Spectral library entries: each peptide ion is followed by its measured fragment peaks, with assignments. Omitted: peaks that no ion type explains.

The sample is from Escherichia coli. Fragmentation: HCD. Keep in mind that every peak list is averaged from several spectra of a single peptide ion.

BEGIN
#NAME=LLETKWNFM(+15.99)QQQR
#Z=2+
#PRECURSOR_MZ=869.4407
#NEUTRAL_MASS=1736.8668
(120.081 148) immonium F
(175.119 409) y1
(199.180 368) a2
(227.175 479) b2
(303.174 105) y2
(341.181 96) int. ETK-H2O
(356.217 200) b3
(359.191 89) int. ETK
(431.233 114) y3
(457.262 173) b4
(585.357 100) b5
(609.302 87) y9-CH4SO^2
(641.306 153) y9^2
(642.321 121) y5-CH4SO
(659.834 103) y10-CH4SO^2
(691.833 300) y10^2
(692.338 326) y10^2 13C
(706.334 165) y5
(724.350 110) y11-CH4SO^2
(747.359 76) y11-H2O^2
(747.843 98) y11-NH3^2
(756.351 209) y11^2
(771.436 198) b6
(789.386 111) y6-CH4SO
(812.891 193) y12^2
(837.441 1000) parent-CH4SO^2
(860.913 418) parent-NH3^2
(885.473 78) b7
(903.445 301) y7-CH4SO
(967.438 456) y7
(968.430 172) y7 13C
(1089.528 492) y8-CH4SO
(1153.522 761) y8
(1281.607 129) y9
(1382.641 84) y10
(1383.662 101) y10 13C
END
Confidence: very high, 99%

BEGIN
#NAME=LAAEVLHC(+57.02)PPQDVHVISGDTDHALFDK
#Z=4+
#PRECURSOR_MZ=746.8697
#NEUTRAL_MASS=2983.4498
(101.071 100) immonium Q
(102.055 88) immonium E
(110.071 1000) immonium H
(120.081 771) immonium F
(129.102 472) y1-H2O
(130.086 301) y1-NH3
(147.113 425) y1
(157.133 831) a2
(185.128 755) b2
(201.086 135) int. AE
(201.122 123) int. IS
(226.117 130) int. PQ
(229.118 68) int. EV
(244.128 66) y2-H2O
(251.150 122) int. LH
(256.165 121) b3
(258.144 122) int. ISG
(262.140 128) y2
(272.124 115) int. AAE
(298.096 171) int. HC(+57.02)
(300.155 105) int. AEV
(336.201 90) int. VHV
(365.697 160) y6^2
(371.191 110) int. AAEV
(385.207 140) b4
(409.207 153) y3
(411.179 96) int. LHC(+57.02)
(438.196 108) int. PPQD
(473.734 107) y8^2
(484.275 127) b5
(518.923 123) y14^3
(522.295 146) y4
(551.944 95) y15^3
(593.332 184) y5
(603.276 135) y11^2
(659.816 120) y12^2
(666.322 82) b12^2
(674.321 89) int. PPQDVH
(697.676 96) y19^3
(709.348 99) y13^2
(730.391 202) y6
(734.417 105) b7
(742.365 115) parent-H2O^4
(777.880 165) y14^2
(784.391 222) b14^2
(796.701 79) y21^3
(833.921 113) b15^2
(894.447 218) b8
(934.112 137) y25^3
(934.451 280) y25^3 13C
(946.462 96) y8
(957.794 147) y26^3
(997.478 111) y18^2
(1037.493 101) y19-NH3^2
(1046.010 353) y19^2
(1118.508 134) y10
(1126.027 124) y20^2
(1128.027 93) b21^2
(1205.542 312) y11
(1318.628 319) y12
(1331.632 111) b12
(1417.696 122) y13
END
Confidence: very high, 99%

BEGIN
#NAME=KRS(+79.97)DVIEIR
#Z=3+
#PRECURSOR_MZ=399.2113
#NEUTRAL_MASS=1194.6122
(84.045 66) immonium E-H2O
(84.081 343) immonium K-NH3
(86.097 1000) immonium L/I
(88.040 26) immonium D
(102.055 57) immonium E
(112.087 46) immonium R-NH3
(134.592 18) b2-NH3^2
(158.093 125) y1-NH3
(175.119 465) y1
(177.616 25) b3-H3PO4^2
(185.165 70) int. VI-CO
(200.121 18) y3-H2O^2
(213.160 22) int. VI
(218.092 58) b3-NH3^2
(226.605 27) b3^2
(235.128 161) b4-H3PO4^2
(265.669 40) y4^2
(268.177 47) b2-NH3
(271.177 71) y2-NH3
(275.605 264) b4-NH3^2
(284.118 369) b4^2
(284.664 30) b5-H3PO4^2
(285.204 23) b2
(288.203 659) y2
(333.652 50) b5^2
(354.225 24) b3-H3PO4
(364.204 28) y6-NH3^2
(366.553 29) parent-H3PO4^3
(417.246 771) y3
(469.253 184) b4-H3PO4
(485.278 29) y8-H3PO4^2
(530.330 487) y4
(534.267 16) y8^2
(550.202 94) b4-NH3
(567.229 131) b4
(568.320 131) b5-H3PO4
(629.399 138) y5
(638.302 36) a5
(649.270 63) b5-NH3
(666.297 77) b5
(744.425 16) y6
END
Confidence: very high, 99%

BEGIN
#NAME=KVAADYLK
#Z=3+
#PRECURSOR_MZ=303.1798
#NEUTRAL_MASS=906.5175
(101.108 59) a1
(115.087 41) int. AA-CO
(129.102 1000) y1-H2O
(130.086 484) y1-NH3
(136.076 846) immonium Y
(143.082 18) int. AA
(143.118 62) int. VA-CO
(147.113 721) y1
(159.077 20) int. AD-CO
(171.113 58) int. VA
(187.071 30) int. AD
(200.176 31) a2
(210.160 77) b2-H2O
(211.144 42) b2-NH3
(212.134 33) y3^2
(228.170 71) b2
(242.186 48) y2-H2O
(243.170 27) y2-NH3
(249.159 132) int. YL-CO
(251.103 167) int. DY-CO
(260.197 341) y2
(271.213 87) a3
(277.154 25) int. YL
(279.098 78) int. DY
(281.197 80) b3-H2O
(282.180 50) b3-NH3
(299.208 248) b3
(342.250 91) a4
(353.219 26) b4-NH3
(370.245 150) b4
(423.260 156) y3
(457.276 23) a5
(467.261 19) b5-H2O
(485.271 107) b5
(520.277 54) y4-H2O
(538.287 90) y4
(591.313 26) y5-H2O
END
Confidence: very high, 99%

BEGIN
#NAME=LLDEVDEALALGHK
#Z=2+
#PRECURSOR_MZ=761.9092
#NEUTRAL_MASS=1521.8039
(102.055 151) immonium E
(110.071 549) immonium H
(129.102 440) y1-H2O
(130.087 209) y1-NH3
(147.113 335) y1
(199.181 1000) a2
(227.176 326) b2
(266.161 158) y2-H2O
(284.172 377) y2
(308.172 96) int. LGH
(316.114 199) int. DEA
(323.183 72) y3-H2O
(341.193 476) y3
(342.202 368) b3
(358.161 210) int. LDE
(379.209 72) int. ALGH
(415.184 63) int. VDEA
(429.199 104) int. DEAL
(443.250 90) a4
(454.278 320) y4
(471.246 88) b4
(525.315 335) y5
(638.399 160) y6
(709.437 166) y7
(820.474 65) y8-H2O
(838.482 143) y8
(953.508 323) y9
(1052.577 150) y10
(1296.647 158) y12
END
Confidence: very high, 99%